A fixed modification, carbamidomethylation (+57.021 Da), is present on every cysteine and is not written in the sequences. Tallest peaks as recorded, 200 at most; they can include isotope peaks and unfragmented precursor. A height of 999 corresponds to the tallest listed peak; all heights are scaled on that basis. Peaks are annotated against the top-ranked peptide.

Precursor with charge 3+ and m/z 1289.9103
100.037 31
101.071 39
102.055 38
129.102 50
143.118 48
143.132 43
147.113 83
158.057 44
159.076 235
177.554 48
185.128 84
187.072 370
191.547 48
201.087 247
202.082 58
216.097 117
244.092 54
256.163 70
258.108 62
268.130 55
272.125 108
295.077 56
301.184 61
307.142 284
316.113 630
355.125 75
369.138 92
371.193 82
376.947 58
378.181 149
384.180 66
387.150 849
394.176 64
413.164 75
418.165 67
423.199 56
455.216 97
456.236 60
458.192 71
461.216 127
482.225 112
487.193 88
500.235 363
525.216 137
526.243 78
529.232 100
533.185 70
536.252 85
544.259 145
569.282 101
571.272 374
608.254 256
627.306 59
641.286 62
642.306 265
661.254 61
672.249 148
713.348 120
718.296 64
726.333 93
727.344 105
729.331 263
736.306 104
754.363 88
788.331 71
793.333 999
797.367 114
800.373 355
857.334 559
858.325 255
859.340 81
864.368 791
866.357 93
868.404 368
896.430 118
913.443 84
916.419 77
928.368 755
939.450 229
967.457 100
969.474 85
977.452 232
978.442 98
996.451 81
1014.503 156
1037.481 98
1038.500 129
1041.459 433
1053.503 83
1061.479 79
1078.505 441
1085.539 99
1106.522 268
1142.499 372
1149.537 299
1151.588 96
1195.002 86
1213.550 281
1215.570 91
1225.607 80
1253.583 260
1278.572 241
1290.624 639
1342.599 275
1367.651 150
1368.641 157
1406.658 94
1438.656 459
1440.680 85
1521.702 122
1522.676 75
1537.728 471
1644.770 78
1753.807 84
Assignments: 101.07 is imm(Q), 102.06 is imm(E), 129.10 is y1-H2O, 147.11 is y1, 159.08 is a2, 185.13 is int(AL), 187.07 is b2, 201.09 is int(AE), 202.08 is int(SN), 216.10 is int(SAG), 244.09 is int(NE), 256.16 is int(ALA), 258.11 is int(GAE), 272.13 is int(AEA), 295.08 is int(M(ox)M(ox)), 307.14 is y2, 316.11 is b3, 369.14 is b4-H2O, 378.18 is y3, 387.15 is b4, 461.22 is y4-CH4SO, 482.23 is b5-H2O, 500.24 is b5, 525.22 is y4, 571.27 is b6, 608.25 is y5-CH4SO, 627.31 is b12^2+, 642.31 is b7, 672.25 is y5, 713.35 is b8, 736.31 is y6-CH4SO, 793.33 is y15^2+, 857.33 is y7, 864.37 is y8-CH4SO, 868.40 is b18-NH3^2+, 928.37 is y8, 969.47 is b10, 977.45 is y9-CH4SO, 1041.46 is y9, 1078.51 is y10-CH4SO, 1106.52 is b11, 1142.50 is y10, 1149.54 is y11-CH4SO, 1213.55 is y11, 1253.58 is b12, 1342.60 is y12, 1367.65 is b13, 1438.66 is b14, 1537.73 is b15
Likeliest peptide: DAEALAAAQQHFNAVSAGLSSNEDGAEATLAGQM(ox)M(ox)ACK, 99%
Modifications: oxidation on M34 and oxidation on M35 | Chemical formula: C157H251N47O61S3 | Theoretical neutral mass: 3866.7146 Da | Precursor error: -1.4 ppm | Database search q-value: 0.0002 | Observed mass: 3866.709 Da | Stretches of unproven order: D1-A2, S16-E23, D24-A26, G32-Q33

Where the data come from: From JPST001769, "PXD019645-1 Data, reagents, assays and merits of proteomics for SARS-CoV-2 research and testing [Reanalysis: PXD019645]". The peptides come from proteins digested with trypsin. The peptides were measured on Orbitrap Fusion Lumos.